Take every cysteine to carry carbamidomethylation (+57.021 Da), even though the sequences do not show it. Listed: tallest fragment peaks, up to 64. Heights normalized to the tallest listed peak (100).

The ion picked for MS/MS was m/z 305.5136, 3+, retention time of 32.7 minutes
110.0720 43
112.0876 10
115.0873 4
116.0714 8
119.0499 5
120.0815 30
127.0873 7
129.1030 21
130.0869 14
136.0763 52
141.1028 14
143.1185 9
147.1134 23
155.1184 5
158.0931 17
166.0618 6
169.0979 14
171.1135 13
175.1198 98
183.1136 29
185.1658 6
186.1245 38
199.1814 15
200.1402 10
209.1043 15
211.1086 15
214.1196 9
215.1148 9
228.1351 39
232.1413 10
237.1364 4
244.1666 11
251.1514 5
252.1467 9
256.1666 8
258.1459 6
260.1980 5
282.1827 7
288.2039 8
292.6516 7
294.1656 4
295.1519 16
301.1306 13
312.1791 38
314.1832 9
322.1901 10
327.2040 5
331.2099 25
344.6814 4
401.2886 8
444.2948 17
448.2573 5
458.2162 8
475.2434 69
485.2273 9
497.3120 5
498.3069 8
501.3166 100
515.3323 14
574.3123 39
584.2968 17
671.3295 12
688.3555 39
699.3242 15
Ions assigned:
* 175.1198 = y(1)
* 475.2434 = y(3)
* 136.0763 = Imm-Y
* 110.0720 = Imm-H
* 574.3123 = y(4)
* 688.3555 = y(5)
* 312.1791 = y(2)
* 158.0931 = y(1)-NH3
* 295.1519 = y(2)-NH3
* 199.1814 = a(2)
* 671.3295 = y(5)-NH3
* 112.0876 = Imm-R-NH3
* 458.2162 = y(3)-NH3
* 327.2040 = int(LNV)
* 344.6814 = y(5)++
Suggested sequence: ILNVYHR (prob. 0.99)
Mods: none
Error: +6.1 ppm
Intensity explained: 41%
Backbone bonds with an ion: 5 of 6
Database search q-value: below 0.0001
Protein match: Squalene synthase ERG9 (ERG9, A0A1D8PI71)
Protein positions: 129-135
Protein's organism: Candida albicans
Precursor neutral mass: 913.519 Da
Order taken from the database: none

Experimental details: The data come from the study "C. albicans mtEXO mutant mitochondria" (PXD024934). This sample is of Candida albicans origin. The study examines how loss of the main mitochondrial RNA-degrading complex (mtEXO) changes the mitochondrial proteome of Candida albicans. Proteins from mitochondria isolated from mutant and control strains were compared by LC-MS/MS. Conditions of this sample: material: isolated mitochondria; extract: FASP trypsin digest. Proteolysis: trypsin. Fragmentation was carried out by HCD, with LTQ Orbitrap Elite as the instrument.